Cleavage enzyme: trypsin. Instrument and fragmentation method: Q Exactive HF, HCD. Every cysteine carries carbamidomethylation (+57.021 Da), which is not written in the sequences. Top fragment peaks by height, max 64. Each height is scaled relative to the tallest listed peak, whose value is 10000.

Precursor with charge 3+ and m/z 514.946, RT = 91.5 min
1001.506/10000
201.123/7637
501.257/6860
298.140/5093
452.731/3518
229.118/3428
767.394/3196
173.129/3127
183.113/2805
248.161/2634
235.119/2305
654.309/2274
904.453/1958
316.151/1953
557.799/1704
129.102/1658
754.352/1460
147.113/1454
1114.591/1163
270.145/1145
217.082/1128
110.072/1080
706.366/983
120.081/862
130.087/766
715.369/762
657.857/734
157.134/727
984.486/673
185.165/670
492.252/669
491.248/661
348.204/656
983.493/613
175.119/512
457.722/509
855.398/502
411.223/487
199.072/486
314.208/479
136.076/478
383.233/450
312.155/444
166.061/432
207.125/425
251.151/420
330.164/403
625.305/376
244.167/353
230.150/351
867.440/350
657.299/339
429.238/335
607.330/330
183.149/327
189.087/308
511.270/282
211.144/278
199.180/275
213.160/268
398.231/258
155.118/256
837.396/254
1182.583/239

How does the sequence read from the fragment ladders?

Neutral precursor mass: 1541.816 Da, from m/z 514.946 at charge 3+.

y ladder, starting at 19.018 for water plus a proton, read from the C-terminus:
y1 147.113: +128.095 = K
y2 248.161: +101.048 = T
y4 491.248: +243.087 = a mass that would fit D + Q, or E + N, or G + W
y5 654.309: +163.061 = Y
y6 767.394: +113.085 = L/I
y7 904.453: +137.059 = H
y8 1001.506: +97.053 = P
y9 1114.591: +113.085 = L/I
Beyond the last y ion, up to the whole peptide (MH+): 428.23 = a gap, not read here

b series, reading in from the N-terminus, initial value a proton (1.007):
b2 229.118: +228.111 = a mass that would fit D + L/I, or E + V, or M + P
b3 330.164: +101.046 = T
b4 429.238: +99.074 = V

Putting the steps together: (228.111 Da)TVLPHLY(243.087 Da)TK. This is not a full sequence. I and L are not distinguished.

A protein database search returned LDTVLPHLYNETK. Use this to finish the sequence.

LD weighs 228.111, for the gap of 228.111.
NE weighs 243.086, for the gap of 243.087.
Calculated mass 1541.809 Da; observed 1541.816 Da.

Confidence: 99%
Annotated peaks: imm H (110.072), y1-H2O (129.102), y1-NH3 (130.087), imm Y (136.076), y1 (147.113), int. LP-CO (183.149), int. VL-CO (185.165), int. DT-CO (189.087), int. DT-H2O (199.072), a2 (201.123), int. PH-CO (207.125), int. LP (211.144), int. VL (213.160), int. DT (217.082), b2 (229.118), y2-H2O (230.150), int. PH (235.119), y2 (248.161), int. HL (251.151), int. DTV-H2O (298.140), b3-H2O (312.155), int. TVL (314.208), int. DTV (316.151), b3 (330.164), int. LPH (348.204), b4-H2O (411.223), b4 (429.238), y7++ (452.731), y4 (491.248), y8-H2O++ (492.252), y8++ (501.257), int. PHLY (511.270), y9++ (557.799), y10++ (607.330), int. PHLYN (625.305), y5 (654.309), y11++ (657.857), y12-H2O++ (706.366), y12++ (715.369), int. PHLYNE (754.352), y6 (767.394), y7 (904.453), y8-H2O (983.493), y8-NH3 (984.486), y8 (1001.506), y9 (1114.591)